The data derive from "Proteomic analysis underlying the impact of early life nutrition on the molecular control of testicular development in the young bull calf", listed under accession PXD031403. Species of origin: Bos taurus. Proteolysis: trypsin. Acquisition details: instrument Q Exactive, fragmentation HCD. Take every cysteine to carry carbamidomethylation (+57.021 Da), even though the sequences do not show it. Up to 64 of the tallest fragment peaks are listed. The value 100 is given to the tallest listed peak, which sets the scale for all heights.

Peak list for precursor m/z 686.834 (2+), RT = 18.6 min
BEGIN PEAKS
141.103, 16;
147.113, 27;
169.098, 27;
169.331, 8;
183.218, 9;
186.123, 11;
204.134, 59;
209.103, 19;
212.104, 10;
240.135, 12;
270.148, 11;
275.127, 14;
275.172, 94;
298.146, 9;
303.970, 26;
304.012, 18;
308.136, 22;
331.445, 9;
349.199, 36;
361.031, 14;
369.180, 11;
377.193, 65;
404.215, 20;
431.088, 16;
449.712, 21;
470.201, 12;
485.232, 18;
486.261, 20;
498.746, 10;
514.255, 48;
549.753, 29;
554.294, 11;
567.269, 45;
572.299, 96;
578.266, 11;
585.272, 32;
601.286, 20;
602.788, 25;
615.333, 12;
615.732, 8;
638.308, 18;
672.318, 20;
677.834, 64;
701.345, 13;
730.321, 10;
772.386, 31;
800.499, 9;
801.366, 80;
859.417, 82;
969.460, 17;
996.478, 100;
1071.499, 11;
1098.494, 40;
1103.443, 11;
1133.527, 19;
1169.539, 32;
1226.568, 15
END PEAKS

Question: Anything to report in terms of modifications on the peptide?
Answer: No modifications to list.

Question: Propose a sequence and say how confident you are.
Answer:
* PAAHHSAEPAEAGK (secure, 99%)

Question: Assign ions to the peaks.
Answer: 141.103: a2, 147.113: y1, 169.098: b2, 186.123: y2-H2O, 204.134: y2, 209.103: int AH, 240.135: b3, 275.127: int HH, 275.172: y3, 349.199: a4, 369.180: int AEPA, 377.193: b4, 404.215: y4, 449.712: b9^2, 485.232: b10^2, 486.261: a5, 498.746: y10^2, 514.255: b5, 549.753: b11^2, 554.294: y6-H2O, 567.269: y11^2, 572.299: y6, 585.272: b12^2, 601.286: b6, 602.788: y12^2, 638.308: y13^2, 672.318: b7, 677.834: p-H2O^2, 701.345: y7, 772.386: y8, 801.366: b8, 859.417: y9, 969.460: b10, 996.478: y10, 1098.494: b11, 1133.527: y11, 1169.539: b12, 1226.568: b13

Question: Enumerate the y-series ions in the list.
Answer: y1, y2, y3, y4, y6, y7, y8, y9, y10, y11, y12 and y13.

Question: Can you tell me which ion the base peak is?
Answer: m/z 996.478 is labelled y10, which refers to the last 10 residues (HSAEPAEAGK), charge 1+.

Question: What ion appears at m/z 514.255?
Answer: For m/z 514.255, the assignment is b5: the first 5 residues (PAAHH), charge 1+.

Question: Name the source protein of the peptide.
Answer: Methyl-CpG-binding protein 2 (MECP2, A0AAA9TXS8), residues 104 to 117.